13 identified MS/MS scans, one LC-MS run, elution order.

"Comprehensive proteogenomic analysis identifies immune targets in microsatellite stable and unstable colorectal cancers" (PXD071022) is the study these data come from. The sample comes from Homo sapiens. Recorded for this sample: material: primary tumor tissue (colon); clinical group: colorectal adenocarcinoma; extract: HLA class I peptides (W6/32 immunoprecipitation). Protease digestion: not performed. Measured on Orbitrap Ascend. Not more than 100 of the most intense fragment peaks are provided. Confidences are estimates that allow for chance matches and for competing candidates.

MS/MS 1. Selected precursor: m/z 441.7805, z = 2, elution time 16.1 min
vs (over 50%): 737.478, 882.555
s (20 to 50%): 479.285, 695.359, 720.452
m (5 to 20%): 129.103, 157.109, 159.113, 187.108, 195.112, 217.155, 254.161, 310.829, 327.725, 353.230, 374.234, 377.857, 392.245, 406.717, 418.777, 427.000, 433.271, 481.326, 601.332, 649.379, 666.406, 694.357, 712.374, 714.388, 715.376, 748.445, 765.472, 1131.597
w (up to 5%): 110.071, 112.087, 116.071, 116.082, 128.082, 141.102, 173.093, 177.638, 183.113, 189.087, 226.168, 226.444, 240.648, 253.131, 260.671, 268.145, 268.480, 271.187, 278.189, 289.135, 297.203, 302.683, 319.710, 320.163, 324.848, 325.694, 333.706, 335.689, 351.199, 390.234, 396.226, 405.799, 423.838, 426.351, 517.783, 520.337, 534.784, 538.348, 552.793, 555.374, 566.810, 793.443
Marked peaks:
R-NH3 immonium 112.087
y(2) 217.155
a(2) 226.168
b(2) 254.161
b(5)-H2O^2+ 260.671
b(6)^2+ 333.706
b(3) 353.230
b(7)-H2O^2+ 374.234
precursor-NH3^2+ 433.271
b(4) 481.326
b(5)-H2O 520.337
b(5) 538.348
b(6)-NH3 649.379
b(6) 666.406
a(7) 737.478
b(7)-NH3 748.445
b(7) 765.472
precursor 882.555
Likeliest peptide: RPVKGQVV
Conf.: 99%
Precursor error: +2.0 ppm | Matched intensity: 48% | Bond coverage: 6 of 7 | Organism: Homo sapiens | Measured neutral mass: 881.546 Da

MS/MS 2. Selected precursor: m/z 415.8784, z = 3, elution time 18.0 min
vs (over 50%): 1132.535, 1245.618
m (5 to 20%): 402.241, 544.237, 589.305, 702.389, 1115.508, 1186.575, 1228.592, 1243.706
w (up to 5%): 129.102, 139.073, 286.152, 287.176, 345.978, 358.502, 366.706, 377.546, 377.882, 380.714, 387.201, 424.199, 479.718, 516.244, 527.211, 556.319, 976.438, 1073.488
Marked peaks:
b(2) 286.152
y(4)^2+ 287.176
a(3) 387.201
b(7)^2+ 479.718
a(4) 516.244
b(4)-NH3 527.211
b(4) 544.237
y(4)-NH3 556.319
y(5) 702.389
precursor 1245.618
Likeliest peptide: REEEERERL
Conf.: 90%
Precursor error: +2.0 ppm | Matched intensity: 48% | Bond coverage: 4 of 8 | Organism: Homo sapiens | Measured neutral mass: 1244.613 Da

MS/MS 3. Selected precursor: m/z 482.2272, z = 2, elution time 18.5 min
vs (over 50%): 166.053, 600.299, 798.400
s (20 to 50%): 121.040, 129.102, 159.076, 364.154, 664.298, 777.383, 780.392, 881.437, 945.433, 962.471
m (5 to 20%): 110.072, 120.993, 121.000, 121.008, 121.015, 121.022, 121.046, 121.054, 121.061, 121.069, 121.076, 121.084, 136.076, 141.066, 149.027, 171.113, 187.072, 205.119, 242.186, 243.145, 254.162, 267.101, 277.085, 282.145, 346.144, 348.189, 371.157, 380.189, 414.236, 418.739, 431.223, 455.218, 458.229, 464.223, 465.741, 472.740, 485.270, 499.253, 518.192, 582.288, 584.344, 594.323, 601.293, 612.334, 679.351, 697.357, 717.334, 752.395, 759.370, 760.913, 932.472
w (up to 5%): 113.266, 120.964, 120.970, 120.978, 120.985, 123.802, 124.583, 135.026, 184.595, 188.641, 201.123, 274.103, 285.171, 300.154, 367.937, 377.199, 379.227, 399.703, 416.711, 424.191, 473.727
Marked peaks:
a(2) 159.076
y(1) 166.053
b(2) 187.072
LK internal 242.186
y(2) 267.101
b(3)-H2O 282.145
b(3) 300.154
y(3)-H2O 346.144
y(3) 364.154
GDPT internal 371.157
y(7)-H2O^2+ 380.189
b(8)^2+ 399.703
LKGD internal 414.236
b(5) 485.270
y(5)-H2O 518.192
b(6)-H2O 582.288
b(6) 600.299
y(6) 664.298
b(7) 697.357
y(7)-H2O 759.370
y(7) 777.383
b(8)-H2O 780.392
b(8) 798.400
Likeliest peptide: GELKGDPTM(ox)
Conf.: 99%
Precursor error: +2.0 ppm | Matched intensity: 50% | Bond coverage: 6 of 8 | Organism: Homo sapiens | Measured neutral mass: 962.440 Da

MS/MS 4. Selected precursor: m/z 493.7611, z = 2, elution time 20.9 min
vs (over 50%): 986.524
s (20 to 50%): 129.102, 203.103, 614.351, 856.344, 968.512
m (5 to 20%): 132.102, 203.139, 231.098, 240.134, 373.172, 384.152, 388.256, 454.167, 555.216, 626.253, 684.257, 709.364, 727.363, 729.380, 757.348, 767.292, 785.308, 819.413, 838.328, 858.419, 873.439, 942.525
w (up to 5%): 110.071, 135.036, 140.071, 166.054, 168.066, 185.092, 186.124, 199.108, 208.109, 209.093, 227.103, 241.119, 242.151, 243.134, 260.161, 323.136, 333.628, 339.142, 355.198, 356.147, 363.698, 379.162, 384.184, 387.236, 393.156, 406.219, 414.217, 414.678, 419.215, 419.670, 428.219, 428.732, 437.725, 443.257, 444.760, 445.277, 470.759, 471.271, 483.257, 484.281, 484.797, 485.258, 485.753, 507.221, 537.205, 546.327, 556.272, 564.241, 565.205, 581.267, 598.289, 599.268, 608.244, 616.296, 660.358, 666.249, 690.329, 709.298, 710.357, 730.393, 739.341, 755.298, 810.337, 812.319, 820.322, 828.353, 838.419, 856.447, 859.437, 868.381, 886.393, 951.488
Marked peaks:
y(1) 132.102
y(2) 203.139
b(4)-NH3^2+ 227.103
b(2)-H2O 240.134
b(2)-NH3 241.119
y(3)-H2O 242.151
y(3) 260.161
PEK internal 355.198
b(3)-NH3 356.147
b(3) 373.172
b(7)-NH3^2+ 384.184
y(4) 388.256
b(8)^2+ 428.219
PEKGA internal 483.257
b(5) 599.268
y(6) 614.351
b(6) 727.363
y(7) 729.380
y(8) 858.419
Likeliest peptide: KEDPEKGAL
Conf.: 99%
Precursor error: -0.4 ppm | Matched intensity: 20% | Bond coverage: 7 of 8 | Organism: Homo sapiens | Measured neutral mass: 985.508 Da
Another precursor seems to contribute: TESNHDTAL (2+, m/z 494.22): b(2) 231.098, y(4) 419.215, y(5) 556.272, b(6) 684.257, y(7) 757.348, b(7) 785.308, b(8) 856.344, y(8) 886.393

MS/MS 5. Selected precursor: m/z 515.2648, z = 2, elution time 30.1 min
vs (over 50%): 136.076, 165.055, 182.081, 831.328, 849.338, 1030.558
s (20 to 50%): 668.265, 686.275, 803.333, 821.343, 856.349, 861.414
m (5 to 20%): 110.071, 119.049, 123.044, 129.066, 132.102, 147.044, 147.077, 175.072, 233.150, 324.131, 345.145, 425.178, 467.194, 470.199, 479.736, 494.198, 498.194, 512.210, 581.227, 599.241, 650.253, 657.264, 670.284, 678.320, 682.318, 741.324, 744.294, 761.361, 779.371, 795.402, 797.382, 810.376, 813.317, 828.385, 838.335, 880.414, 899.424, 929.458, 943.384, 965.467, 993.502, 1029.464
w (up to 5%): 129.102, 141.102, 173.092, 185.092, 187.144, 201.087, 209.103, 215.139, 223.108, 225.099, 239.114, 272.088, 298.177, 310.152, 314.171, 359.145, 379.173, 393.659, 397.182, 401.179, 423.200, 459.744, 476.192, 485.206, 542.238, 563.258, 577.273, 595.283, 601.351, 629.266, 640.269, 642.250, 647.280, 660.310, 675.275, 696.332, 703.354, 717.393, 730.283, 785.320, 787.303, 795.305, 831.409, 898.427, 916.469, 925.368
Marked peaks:
H immonium 110.071
y(1) 132.102
y(2)-H2O 215.139
y(2) 233.150
b(4) 423.200
b(6)-H2O 577.273
b(6) 595.283
b(7)-H2O 678.320
b(7) 696.332
b(8)-H2O 779.371
b(8) 797.382
b(9)-H2O 880.414
b(9) 898.427
Likeliest peptide: TPHSATTTTL
Conf.: 90%
Precursor error: +1.2 ppm | Matched intensity: 9% | Bond coverage: 5 of 9 | Organism: Homo sapiens | Measured neutral mass: 1028.515 Da
Another precursor seems to contribute: SSDAHTSYY (2+, m/z 515.71): b(2) 175.072, y(1) 182.081, y(2) 345.145, b(5) 498.194, b(6) 599.241, y(5) 670.284, b(7) 686.275, y(6) 741.324, b(8) 849.338, y(7) 856.349, y(8) 943.384

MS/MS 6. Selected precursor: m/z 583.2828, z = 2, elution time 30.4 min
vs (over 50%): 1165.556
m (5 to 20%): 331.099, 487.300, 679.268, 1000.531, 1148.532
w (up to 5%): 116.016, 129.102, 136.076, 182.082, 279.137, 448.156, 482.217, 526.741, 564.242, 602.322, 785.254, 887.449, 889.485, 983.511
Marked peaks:
Y immonium 136.076
b(7)^2+ 482.217
y(4) 487.300
b(4) 564.242
y(5) 602.322
b(5) 679.268
precursor 1165.556
Likeliest peptide: REYDDQRAL
Conf.: 90%
Precursor error: -1.1 ppm | Matched intensity: 79% | Bond coverage: 3 of 8 | Organism: Homo sapiens | Measured neutral mass: 1164.551 Da

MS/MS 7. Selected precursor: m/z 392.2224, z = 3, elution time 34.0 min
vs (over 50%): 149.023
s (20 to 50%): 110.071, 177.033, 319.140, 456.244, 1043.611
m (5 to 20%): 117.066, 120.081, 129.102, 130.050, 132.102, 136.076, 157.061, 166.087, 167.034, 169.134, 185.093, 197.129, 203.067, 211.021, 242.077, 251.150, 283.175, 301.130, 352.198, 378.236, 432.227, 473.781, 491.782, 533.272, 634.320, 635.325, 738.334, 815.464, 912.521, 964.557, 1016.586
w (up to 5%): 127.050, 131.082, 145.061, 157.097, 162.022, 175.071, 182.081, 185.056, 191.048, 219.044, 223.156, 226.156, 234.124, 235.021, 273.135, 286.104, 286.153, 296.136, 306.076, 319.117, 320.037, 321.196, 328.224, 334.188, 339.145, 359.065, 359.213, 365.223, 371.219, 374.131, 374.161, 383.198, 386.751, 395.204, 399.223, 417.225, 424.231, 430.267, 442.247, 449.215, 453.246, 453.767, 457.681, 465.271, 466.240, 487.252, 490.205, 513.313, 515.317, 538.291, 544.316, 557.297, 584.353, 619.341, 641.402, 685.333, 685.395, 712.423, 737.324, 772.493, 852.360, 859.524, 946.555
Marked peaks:
y(1) 132.102
y(3) 328.224
y(7)-NH3^2+ 378.236
y(7)^2+ 386.751
y(8)^2+ 430.267
y(9)-NH3^2+ 465.271
y(9)^2+ 473.781
y(7) 772.493
y(8) 859.524
y(9) 946.555
y(10) 1043.611
Likeliest peptide: MPSSSKTKPVL
Conf.: 90%
Precursor error: +2.2 ppm | Matched intensity: 9% | Bond coverage: 6 of 10 | Organism: Homo sapiens | Measured neutral mass: 1173.645 Da

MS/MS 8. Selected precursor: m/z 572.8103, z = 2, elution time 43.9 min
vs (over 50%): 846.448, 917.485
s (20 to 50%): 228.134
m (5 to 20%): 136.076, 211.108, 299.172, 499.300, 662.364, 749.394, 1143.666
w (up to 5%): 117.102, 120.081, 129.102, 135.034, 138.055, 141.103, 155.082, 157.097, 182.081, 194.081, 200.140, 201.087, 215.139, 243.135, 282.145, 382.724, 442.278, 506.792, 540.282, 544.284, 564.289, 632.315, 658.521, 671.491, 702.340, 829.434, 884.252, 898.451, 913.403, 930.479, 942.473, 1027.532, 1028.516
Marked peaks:
Y immonium 136.076
a(2) 200.140
b(2)-NH3 211.108
y(2) 215.139
b(2) 228.134
b(3)-NH3 282.145
b(3) 299.172
y(4) 442.278
y(5) 499.300
PSYGAR internal 632.315
y(6) 662.364
y(7) 749.394
y(8) 846.448
y(9) 917.485
b(9) 930.479
b(10) 1027.532
y(10)-NH3 1028.516
Likeliest peptide: VQAPSYGARPV
Conf.: 99%
Precursor error: +2.1 ppm | Matched intensity: 83% | Bond coverage: 8 of 10 | Organism: Homo sapiens | Measured neutral mass: 1143.606 Da

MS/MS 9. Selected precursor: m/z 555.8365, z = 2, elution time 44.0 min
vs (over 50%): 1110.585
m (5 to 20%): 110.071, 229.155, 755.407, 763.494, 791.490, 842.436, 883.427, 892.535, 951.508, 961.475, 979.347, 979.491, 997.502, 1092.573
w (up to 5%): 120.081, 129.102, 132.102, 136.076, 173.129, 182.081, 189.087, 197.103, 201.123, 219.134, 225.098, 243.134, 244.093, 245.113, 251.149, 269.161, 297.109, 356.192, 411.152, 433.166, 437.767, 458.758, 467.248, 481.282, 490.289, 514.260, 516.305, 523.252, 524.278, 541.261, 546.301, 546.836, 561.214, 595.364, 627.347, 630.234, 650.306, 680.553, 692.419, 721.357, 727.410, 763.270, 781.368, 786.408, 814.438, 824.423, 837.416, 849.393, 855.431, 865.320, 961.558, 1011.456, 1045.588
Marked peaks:
y(1) 132.102
y(2)-H2O 201.123
y(2) 219.134
b(8)-H2O^2+ 437.767
b(9)-H2O^2+ 481.282
b(9)^2+ 490.289
y(5) 516.305
precursor-H2O^2+ 546.836
b(5) 595.364
b(6) 692.419
a(7) 763.494
b(7) 791.490
b(8) 892.535
b(9)-H2O 961.558
Likeliest peptide: KPRVNPVTSL
Conf.: 90%
Precursor error: +2.5 ppm | Matched intensity: 17% | Bond coverage: 5 of 9 | Organism: Homo sapiens | Measured neutral mass: 1109.658 Da
Another precursor seems to contribute: REVEIQSHL (2+, m/z 555.80): y(2) 269.161, y(3) 356.192, b(4) 514.260, b(5) 627.347, b(6) 755.407, b(7) 842.436, b(8) 979.491

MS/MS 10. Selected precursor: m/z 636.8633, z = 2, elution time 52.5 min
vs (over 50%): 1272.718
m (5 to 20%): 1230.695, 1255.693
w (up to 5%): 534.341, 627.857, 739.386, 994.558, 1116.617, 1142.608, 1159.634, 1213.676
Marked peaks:
y(4) 534.341
precursor-H2O^2+ 627.857
b(6) 739.386
b(8) 994.558
y(9) 1116.617
precursor 1272.718
Likeliest peptide: RPREAEVRFL
Conf.: 90%
Precursor error: +1.7 ppm | Matched intensity: 79% | Bond coverage: 3 of 9 | Organism: Homo sapiens | Measured neutral mass: 1271.712 Da

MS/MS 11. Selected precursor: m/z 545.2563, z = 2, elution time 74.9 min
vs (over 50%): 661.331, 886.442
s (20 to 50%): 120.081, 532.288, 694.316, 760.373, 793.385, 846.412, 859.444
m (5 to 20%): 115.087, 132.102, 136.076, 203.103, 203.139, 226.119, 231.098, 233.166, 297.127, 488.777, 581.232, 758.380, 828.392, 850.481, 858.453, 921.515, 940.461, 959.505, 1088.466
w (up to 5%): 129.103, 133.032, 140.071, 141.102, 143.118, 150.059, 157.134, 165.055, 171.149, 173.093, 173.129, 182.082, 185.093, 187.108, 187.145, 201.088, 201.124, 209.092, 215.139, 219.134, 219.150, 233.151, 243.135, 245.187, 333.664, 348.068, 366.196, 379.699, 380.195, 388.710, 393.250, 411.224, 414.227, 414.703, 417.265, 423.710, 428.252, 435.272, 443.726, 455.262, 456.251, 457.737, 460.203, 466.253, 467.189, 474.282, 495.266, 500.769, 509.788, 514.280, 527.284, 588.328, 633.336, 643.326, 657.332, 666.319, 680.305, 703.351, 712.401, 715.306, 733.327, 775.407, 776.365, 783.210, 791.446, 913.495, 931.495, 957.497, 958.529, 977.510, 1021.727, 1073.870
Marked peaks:
F immonium 120.081
y(1) 150.059
a(2) 173.093
b(2) 201.088
y(2) 297.127
b(4) 467.189
b(5) 581.232
a(6) 666.319
b(6) 694.316
b(7)-NH3 776.365
b(7) 793.385
b(8) 940.461
Likeliest peptide: AEEHNIVFM
Conf.: 99%
Precursor error: +1.8 ppm | Matched intensity: 16% | Bond coverage: 6 of 8 | Organism: Homo sapiens | Measured neutral mass: 1088.498 Da

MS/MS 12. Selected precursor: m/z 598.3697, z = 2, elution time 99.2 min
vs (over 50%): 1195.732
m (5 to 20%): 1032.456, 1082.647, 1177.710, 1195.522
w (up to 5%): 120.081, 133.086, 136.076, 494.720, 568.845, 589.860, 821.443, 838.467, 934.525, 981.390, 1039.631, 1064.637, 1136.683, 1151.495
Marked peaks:
precursor-NH3^2+ 589.860
b(6)-NH3 821.443
b(6) 838.467
b(7)-NH3 934.525
y(8) 1039.631
b(8) 1064.637
precursor 1195.732
Likeliest peptide: RPWIRELIL
Conf.: 90%
Precursor error: +0.9 ppm | Matched intensity: 72% | Bond coverage: 3 of 8 | Organism: Homo sapiens | Measured neutral mass: 1194.725 Da

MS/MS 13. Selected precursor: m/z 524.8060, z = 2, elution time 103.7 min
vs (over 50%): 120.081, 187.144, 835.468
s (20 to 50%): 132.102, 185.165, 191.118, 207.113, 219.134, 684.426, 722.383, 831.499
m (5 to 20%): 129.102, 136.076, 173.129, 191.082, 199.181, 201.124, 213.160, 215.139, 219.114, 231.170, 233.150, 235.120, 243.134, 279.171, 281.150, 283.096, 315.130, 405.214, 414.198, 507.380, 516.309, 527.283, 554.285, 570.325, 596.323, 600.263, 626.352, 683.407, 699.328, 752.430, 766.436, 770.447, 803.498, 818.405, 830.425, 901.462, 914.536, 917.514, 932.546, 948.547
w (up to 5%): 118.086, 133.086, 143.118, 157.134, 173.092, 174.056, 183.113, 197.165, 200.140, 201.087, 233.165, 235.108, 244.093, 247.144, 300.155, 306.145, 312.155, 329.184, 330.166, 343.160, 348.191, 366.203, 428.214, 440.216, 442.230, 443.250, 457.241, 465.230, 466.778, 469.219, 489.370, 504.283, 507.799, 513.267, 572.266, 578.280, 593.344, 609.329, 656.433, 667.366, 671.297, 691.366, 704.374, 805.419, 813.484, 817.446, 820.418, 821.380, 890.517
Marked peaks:
F immonium 120.081
y(1) 132.102
y(2) 279.171
b(3)-NH3 312.155
b(3) 329.184
y(3)-H2O 348.191
y(3) 366.203
b(4)-NH3 440.216
EAQL internal 442.230
b(4) 457.241
b(5) 570.325
b(6) 683.407
b(7)-H2O 752.430
b(7) 770.447
b(8) 917.514
Likeliest peptide: KEAQLISFL
Conf.: 98%
Precursor error: +1.0 ppm | Matched intensity: 22% | Bond coverage: 6 of 8 | Organism: Homo sapiens | Measured neutral mass: 1047.597 Da
Another precursor seems to contribute: FASFPHMVL (2+, m/z 524.77): b(2) 219.114, y(2) 231.170, b(3) 306.145, y(5) 596.323, y(7) 830.425, y(8) 901.462